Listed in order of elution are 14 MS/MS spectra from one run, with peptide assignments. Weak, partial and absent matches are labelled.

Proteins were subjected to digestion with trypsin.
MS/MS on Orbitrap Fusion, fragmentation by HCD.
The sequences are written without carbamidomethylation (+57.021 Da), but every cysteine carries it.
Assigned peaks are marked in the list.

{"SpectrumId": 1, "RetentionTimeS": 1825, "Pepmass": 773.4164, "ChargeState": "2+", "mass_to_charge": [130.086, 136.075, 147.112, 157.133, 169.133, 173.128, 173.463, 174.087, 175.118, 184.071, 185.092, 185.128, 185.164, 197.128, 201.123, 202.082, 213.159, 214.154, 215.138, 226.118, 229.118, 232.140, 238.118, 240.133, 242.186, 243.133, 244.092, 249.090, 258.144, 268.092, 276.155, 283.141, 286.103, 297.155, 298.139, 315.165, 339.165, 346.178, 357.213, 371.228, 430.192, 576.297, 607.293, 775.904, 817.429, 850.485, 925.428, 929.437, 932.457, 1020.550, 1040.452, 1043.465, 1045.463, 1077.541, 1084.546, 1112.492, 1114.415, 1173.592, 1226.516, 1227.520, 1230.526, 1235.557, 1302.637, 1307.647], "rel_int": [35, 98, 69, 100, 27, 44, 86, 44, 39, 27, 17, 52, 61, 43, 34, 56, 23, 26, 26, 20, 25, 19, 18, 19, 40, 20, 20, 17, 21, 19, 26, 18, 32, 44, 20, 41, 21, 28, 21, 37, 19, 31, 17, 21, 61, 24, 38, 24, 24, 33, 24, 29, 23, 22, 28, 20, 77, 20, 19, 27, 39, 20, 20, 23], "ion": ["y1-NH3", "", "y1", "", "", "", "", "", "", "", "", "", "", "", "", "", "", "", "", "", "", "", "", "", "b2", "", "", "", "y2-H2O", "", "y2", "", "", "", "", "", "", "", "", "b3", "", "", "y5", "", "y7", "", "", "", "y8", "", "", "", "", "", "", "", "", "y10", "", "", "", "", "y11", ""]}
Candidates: {"LKEIQDPLTTEEK at M+2": "high, 99%"}
Chemical formula: C67H114N16O25
Calculated monoisotopic mass: 1542.8141 Da
Order not shown by the fragments: L1-K2, I4-Q5, P7-L8, T9-E11

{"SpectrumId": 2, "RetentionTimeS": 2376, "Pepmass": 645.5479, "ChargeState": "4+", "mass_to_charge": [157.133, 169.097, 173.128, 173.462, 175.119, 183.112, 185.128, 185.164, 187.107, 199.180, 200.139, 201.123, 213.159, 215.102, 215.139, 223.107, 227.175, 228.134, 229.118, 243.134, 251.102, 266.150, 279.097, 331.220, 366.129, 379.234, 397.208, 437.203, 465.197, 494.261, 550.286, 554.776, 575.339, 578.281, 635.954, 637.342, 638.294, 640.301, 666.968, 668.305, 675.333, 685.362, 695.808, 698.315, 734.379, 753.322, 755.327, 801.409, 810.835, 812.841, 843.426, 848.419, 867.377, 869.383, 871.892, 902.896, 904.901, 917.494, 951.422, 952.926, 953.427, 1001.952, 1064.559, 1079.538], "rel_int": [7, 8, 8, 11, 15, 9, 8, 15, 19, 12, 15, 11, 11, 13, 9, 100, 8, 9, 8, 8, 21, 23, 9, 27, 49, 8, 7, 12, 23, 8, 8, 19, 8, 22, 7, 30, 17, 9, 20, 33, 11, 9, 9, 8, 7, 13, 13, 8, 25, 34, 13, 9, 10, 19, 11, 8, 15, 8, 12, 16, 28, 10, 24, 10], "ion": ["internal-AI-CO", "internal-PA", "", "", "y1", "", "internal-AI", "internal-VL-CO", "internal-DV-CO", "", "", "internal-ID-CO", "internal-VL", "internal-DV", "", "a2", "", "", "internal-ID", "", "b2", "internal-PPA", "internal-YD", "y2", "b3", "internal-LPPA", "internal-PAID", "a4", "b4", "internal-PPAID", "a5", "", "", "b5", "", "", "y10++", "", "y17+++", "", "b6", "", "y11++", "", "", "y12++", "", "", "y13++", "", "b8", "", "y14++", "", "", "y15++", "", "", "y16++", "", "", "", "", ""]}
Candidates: {"SYDVLPPAIDDDNEYSQAHDRR at M+3": "high, 99%"}
Chemical formula: C109H162N32O41
Calculated monoisotopic mass: 2575.1575 Da
Order not shown by the fragments: S1-Y2, N13-D20

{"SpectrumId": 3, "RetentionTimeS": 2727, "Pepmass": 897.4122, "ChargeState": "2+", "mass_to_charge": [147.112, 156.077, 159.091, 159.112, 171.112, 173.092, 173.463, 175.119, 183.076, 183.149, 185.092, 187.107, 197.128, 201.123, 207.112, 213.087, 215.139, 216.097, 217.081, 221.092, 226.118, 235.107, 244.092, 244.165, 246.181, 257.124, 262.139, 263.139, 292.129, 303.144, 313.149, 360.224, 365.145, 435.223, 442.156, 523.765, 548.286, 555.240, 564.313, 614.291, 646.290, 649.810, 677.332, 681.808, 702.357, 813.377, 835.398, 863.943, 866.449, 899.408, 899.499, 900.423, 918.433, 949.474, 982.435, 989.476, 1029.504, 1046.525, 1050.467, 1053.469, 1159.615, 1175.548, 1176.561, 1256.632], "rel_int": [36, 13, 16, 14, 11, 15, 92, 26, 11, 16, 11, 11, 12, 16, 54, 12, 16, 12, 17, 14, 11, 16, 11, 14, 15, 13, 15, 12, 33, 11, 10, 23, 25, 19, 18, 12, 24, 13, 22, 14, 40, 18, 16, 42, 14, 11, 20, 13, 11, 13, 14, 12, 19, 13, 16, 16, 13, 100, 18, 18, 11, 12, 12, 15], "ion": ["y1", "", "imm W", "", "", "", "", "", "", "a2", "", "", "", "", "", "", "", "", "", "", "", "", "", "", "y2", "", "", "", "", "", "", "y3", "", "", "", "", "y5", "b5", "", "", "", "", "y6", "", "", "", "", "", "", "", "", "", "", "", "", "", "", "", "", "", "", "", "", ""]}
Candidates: {"LPDNDWAMTAEGMNVK at M+2": "low, 60%"}

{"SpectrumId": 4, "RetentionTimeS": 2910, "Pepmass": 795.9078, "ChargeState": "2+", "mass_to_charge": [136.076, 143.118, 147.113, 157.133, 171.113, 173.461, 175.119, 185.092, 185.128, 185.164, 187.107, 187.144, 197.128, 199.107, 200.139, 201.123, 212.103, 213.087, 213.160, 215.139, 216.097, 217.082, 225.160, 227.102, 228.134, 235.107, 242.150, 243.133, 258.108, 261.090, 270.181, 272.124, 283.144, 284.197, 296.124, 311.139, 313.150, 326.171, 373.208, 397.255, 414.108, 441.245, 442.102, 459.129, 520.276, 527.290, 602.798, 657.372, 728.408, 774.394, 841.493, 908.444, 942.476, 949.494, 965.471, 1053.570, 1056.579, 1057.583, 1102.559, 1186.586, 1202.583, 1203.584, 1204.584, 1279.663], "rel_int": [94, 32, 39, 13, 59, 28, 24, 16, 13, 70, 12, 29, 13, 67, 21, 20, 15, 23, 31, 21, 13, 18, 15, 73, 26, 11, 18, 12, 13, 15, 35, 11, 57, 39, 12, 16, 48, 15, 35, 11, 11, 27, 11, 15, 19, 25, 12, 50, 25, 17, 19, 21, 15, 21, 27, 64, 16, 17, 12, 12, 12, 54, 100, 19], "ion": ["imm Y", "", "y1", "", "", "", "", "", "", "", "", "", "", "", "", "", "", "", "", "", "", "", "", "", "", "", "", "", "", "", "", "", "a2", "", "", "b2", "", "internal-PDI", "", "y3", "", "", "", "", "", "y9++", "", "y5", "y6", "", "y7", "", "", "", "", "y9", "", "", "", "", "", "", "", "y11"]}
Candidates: {"YFPEPDIAPYHIK at M+1": "high, 99%"}
Chemical formula: C78H108N16O20
Calculated monoisotopic mass: 1588.7926 Da
Order not shown by the fragments: Y1-F2, P3-E4, P5-D6, P9-Y10, H11-I12

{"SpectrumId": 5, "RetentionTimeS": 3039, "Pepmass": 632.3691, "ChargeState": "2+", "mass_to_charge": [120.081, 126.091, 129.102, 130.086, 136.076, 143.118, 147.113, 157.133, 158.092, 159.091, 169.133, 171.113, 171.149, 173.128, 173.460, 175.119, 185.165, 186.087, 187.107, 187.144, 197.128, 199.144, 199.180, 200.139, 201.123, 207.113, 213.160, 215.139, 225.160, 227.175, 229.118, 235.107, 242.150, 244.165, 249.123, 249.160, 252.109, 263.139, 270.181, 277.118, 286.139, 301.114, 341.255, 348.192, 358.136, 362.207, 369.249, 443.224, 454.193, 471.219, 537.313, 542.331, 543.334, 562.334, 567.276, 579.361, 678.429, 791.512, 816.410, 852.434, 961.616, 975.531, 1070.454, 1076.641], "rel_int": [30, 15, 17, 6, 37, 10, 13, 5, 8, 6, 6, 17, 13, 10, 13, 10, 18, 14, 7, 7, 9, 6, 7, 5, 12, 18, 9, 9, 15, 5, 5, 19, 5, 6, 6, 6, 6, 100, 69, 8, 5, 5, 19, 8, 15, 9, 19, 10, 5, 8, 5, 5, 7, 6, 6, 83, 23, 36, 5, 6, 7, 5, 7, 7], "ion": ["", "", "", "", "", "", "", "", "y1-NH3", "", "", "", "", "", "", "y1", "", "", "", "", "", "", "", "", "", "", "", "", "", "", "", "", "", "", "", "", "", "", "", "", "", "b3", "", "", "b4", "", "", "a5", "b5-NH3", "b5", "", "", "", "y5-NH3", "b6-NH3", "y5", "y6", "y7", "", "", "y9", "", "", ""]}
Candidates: {"DANGILVPPPLR at M+2": "high, 99%"}
Chemical formula: C57H96N16O16
Calculated monoisotopic mass: 1260.7190 Da
Order not shown by the fragments: D1-N3, P8-L11

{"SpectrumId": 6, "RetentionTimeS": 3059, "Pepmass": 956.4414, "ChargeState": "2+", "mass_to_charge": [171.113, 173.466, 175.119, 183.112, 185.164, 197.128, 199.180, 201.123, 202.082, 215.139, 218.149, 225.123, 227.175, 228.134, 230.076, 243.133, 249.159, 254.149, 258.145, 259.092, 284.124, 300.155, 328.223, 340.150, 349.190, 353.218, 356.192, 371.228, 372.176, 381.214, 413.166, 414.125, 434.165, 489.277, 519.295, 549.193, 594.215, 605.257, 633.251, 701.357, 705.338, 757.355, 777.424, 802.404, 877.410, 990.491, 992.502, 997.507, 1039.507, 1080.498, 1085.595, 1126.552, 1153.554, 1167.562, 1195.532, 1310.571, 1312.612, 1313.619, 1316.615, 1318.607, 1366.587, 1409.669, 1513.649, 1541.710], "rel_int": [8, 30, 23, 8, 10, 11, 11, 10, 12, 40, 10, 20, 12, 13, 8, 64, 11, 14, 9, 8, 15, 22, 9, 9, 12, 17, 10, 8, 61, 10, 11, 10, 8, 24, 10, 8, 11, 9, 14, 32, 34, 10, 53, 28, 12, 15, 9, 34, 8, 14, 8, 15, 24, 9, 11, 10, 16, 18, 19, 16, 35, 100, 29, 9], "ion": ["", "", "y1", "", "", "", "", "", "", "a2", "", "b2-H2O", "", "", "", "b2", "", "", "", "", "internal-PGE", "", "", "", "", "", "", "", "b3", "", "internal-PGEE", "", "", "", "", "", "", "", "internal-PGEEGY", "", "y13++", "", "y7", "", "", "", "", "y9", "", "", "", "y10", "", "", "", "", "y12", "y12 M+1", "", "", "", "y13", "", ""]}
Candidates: {"LEEMPGEEGYPAYLASR": "low, 40%", "LEEMPGEEGYPAYLGTR": "very low, 35%"}
More than one peptide fits the precursor and some of the fragments.
Probable second peptide in the scan: ELGVFGNDYDTPDGTGVR (2+), giving 300.16 is b3; 489.28 is y5; 701.36 is y7; 802.40 is y8; 1080.50 is y10; 1366.59 is y13; 1513.65 is y14

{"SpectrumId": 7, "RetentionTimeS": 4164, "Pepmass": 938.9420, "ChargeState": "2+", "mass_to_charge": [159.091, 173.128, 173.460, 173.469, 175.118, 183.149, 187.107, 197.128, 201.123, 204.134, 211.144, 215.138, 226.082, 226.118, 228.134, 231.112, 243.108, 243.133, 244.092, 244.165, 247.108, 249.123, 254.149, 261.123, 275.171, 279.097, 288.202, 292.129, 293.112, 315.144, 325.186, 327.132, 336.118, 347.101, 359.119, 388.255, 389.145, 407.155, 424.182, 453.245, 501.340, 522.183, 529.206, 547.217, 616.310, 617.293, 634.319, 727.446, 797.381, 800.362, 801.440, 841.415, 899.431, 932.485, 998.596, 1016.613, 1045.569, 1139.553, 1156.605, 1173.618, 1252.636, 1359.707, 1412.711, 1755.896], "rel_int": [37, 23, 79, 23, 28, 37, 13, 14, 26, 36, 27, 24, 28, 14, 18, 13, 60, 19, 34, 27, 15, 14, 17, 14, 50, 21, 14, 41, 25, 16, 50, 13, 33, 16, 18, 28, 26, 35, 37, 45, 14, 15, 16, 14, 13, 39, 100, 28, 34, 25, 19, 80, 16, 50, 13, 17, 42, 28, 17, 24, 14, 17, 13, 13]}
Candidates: unknown

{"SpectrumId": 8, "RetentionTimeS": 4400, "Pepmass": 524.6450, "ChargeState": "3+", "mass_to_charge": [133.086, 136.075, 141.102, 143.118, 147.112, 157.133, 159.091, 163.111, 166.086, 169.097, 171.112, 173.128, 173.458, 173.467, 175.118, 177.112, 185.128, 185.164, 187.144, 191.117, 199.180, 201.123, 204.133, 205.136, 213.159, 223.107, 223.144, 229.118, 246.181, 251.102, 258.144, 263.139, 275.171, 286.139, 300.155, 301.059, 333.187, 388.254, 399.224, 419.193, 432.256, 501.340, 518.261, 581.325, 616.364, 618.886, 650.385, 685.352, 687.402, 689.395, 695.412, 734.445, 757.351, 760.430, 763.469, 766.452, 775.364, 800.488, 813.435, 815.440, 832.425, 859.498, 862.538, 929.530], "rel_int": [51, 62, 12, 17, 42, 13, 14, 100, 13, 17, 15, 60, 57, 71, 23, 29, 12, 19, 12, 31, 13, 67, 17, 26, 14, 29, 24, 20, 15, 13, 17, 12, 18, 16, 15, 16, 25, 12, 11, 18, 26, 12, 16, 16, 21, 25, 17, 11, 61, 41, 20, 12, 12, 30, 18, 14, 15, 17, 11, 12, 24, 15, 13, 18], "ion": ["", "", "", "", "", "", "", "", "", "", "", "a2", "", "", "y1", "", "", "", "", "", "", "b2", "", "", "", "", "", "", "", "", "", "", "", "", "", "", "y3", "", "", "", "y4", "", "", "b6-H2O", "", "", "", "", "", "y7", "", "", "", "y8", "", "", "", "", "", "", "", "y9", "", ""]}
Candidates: {"TVLDGIIVAGSLVGTR at M+1": "fairly high, 90%"}
Chemical formula: C69H123N19O22
Calculated monoisotopic mass: 1569.9090 Da
Order not shown by the fragments: T1-V2, L3-I7, G10-L12, G14-T15

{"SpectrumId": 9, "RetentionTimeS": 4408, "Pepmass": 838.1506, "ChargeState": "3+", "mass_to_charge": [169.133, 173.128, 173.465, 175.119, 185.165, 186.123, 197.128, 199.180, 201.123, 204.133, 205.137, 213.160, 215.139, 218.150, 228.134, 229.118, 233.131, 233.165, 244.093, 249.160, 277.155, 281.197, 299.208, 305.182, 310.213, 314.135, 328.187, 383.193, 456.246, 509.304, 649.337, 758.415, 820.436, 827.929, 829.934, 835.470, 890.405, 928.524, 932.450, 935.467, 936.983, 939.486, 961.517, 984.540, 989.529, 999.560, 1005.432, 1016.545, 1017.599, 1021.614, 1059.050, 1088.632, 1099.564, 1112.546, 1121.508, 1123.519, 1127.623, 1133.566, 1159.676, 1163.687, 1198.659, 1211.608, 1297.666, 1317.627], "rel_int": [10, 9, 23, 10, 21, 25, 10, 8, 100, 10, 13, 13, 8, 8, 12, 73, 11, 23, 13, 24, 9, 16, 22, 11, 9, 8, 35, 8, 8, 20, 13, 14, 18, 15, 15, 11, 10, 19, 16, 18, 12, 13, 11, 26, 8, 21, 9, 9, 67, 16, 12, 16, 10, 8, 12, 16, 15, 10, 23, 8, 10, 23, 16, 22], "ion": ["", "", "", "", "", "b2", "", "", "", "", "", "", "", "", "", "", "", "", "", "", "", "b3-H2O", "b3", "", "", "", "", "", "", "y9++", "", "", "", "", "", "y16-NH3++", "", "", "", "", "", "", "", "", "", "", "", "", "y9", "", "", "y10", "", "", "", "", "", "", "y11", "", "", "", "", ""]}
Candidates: {"GKLPDPSKVESVIAAPAVDLYVLK at M+3": "low, 60%"}

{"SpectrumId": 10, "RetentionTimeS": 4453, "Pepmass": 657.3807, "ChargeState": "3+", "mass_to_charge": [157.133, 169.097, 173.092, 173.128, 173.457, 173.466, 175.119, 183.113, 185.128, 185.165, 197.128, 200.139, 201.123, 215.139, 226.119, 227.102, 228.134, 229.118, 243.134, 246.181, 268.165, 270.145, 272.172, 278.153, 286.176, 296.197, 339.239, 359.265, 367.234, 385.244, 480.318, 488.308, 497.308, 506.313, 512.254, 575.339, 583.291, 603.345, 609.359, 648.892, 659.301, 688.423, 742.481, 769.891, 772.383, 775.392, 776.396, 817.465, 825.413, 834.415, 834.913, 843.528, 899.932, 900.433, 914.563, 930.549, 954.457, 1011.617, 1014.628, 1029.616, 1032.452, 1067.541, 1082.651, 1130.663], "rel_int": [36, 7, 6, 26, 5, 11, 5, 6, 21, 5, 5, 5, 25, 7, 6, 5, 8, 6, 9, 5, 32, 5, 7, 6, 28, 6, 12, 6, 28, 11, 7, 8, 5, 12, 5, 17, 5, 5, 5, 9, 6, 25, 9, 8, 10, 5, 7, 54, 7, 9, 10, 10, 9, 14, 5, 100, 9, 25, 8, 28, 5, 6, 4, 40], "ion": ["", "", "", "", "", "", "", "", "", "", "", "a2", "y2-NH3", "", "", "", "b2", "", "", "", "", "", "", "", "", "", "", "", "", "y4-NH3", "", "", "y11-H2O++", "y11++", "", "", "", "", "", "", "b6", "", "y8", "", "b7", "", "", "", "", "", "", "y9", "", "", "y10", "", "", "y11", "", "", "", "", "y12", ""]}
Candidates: {"VQDTTNLLAPATGAVIALAK at M+3": "fairly high, 90%"}
Chemical formula: C87H151N23O28
Calculated monoisotopic mass: 1966.1099 Da
Order not shown by the fragments: V1-Q2, D3-N6, G13-K20

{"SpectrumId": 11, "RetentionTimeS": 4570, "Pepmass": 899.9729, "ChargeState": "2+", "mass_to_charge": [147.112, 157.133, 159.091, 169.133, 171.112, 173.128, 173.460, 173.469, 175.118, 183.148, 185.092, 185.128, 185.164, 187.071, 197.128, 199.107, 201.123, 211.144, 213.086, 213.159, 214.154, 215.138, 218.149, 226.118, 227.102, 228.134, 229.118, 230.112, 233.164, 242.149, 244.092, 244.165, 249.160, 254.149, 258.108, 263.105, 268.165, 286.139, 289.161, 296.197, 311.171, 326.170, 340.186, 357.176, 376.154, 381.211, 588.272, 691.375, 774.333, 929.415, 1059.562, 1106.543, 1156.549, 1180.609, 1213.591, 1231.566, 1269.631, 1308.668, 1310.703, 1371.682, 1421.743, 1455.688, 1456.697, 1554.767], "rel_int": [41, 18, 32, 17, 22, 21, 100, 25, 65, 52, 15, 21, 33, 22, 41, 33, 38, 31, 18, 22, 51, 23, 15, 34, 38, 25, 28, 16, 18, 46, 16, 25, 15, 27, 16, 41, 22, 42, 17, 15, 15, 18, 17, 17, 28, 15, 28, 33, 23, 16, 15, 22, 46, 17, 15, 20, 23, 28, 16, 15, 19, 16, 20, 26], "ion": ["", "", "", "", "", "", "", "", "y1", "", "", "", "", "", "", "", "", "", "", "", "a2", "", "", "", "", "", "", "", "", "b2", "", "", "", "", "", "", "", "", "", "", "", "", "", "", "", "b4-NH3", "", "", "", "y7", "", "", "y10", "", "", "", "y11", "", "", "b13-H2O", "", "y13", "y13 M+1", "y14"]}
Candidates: {"QIVGEIGGLMVYEMTR at M+3": "low, 60%"}

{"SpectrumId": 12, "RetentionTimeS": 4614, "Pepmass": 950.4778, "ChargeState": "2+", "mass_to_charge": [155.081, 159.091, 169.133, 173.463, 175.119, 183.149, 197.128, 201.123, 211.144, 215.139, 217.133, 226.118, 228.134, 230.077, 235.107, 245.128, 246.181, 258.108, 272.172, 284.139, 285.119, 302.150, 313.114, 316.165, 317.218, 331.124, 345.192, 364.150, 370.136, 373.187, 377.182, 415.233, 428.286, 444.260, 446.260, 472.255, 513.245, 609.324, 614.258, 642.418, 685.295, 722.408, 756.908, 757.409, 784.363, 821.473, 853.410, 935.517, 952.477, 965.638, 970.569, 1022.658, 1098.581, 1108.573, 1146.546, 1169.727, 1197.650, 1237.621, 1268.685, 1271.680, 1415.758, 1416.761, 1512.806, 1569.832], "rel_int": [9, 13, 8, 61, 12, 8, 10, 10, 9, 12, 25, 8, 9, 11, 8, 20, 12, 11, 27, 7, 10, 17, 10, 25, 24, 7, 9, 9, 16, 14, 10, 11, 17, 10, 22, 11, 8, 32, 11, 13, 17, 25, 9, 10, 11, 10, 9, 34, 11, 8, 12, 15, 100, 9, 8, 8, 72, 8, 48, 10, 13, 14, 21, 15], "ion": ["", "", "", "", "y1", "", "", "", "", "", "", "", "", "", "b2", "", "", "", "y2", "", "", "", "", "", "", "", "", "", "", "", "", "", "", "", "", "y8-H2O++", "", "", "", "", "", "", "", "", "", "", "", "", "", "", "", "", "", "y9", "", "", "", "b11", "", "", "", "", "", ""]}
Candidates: {"YAGQEIEFVISEFNPR at M+1": "low, 40%", "GPPPSGRPPARSTASGHDR": "very low, 5%"}
More than one peptide fits the precursor and some of the fragments.

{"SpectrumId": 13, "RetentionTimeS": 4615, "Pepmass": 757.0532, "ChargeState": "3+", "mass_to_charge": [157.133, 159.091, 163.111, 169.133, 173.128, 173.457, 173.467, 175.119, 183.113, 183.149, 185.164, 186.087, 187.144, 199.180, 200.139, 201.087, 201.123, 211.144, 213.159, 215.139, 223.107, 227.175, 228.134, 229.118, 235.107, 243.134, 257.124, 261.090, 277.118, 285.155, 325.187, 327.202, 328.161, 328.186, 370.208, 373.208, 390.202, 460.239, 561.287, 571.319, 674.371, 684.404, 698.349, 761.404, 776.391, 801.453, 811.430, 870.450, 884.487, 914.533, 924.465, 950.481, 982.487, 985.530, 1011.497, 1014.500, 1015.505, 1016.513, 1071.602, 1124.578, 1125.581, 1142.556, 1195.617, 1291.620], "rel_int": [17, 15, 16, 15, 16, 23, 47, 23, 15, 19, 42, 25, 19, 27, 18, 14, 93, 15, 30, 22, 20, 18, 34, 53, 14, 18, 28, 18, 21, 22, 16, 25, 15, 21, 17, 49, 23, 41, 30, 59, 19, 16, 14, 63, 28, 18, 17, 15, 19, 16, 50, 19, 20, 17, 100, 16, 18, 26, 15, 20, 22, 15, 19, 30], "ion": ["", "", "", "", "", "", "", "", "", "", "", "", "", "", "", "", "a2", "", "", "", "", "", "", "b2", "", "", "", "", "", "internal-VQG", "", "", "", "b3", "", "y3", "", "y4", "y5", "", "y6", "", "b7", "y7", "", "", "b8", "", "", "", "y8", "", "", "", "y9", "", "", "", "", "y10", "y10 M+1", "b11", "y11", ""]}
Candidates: {"DIVQGQGLMEAISYSLTSPEK at M+3": "high, 99%"}
Chemical formula: C98H160N24O35S
Calculated monoisotopic mass: 2265.1199 Da
Order not shown by the fragments: D1-I2, Q4-G7, M9-E10, P19-K21

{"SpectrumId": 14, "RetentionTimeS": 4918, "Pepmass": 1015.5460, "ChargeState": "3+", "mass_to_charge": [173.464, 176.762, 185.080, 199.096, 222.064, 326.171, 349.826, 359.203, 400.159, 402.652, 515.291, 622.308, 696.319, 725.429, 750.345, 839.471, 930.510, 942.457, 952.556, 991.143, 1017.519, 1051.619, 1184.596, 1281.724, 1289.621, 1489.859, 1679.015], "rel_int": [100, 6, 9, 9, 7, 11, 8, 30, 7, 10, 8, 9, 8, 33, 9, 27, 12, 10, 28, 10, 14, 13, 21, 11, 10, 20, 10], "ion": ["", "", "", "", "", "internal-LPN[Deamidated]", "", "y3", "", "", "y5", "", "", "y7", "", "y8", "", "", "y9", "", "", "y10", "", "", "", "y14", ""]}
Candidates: {"VLPAEDMPYLPN[Deamidated]GRPLDIVLNPLGVPSR at M+1": "fairly high, 90%"}
Chemical formula: C138H223N35O40S
Calculated monoisotopic mass: 3042.6212 Da
Order not shown by the fragments: V1-R14, P15-I18, P22-L23, G24-V25, P26-R28